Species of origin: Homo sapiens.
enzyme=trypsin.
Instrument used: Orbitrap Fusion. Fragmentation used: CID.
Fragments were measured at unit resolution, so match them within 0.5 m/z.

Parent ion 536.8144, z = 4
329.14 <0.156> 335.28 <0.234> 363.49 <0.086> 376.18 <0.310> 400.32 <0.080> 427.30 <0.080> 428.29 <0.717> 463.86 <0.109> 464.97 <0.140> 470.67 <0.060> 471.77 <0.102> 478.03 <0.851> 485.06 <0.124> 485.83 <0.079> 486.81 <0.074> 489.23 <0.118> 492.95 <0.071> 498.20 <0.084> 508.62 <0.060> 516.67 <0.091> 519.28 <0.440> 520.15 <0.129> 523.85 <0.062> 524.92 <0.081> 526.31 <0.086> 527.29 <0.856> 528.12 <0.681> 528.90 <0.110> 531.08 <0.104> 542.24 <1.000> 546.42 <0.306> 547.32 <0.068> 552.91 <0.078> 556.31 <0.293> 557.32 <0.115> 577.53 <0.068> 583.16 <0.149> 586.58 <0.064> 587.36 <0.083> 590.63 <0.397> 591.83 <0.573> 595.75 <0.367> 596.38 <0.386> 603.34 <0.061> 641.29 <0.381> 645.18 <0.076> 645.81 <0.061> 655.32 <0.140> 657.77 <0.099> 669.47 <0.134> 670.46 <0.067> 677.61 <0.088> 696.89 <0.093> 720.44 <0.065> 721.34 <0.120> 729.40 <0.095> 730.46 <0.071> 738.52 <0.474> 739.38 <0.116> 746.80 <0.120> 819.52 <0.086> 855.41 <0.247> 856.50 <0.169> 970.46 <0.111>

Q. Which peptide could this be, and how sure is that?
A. (+229.16)-VNIIGEVVDQGSTNLK(+229.16) (99%)

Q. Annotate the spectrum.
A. {"b8^2": 527.29, "y12^2": 738.52, "y9^2": 595.75, "y1": 376.18, "y8^2": 546.42, "b3": 556.31, "b6": 855.41, "b6 isotope": 856.50, "b1": 329.14, "b4": 669.47, "b12^2": 721.34, "y2": 489.23, "b3 isotope": 557.32, "b11^2": 677.61, "b14-H2O^2": 819.52, "y10^2": 645.18, "b4 isotope": 670.46, "y3": 603.34}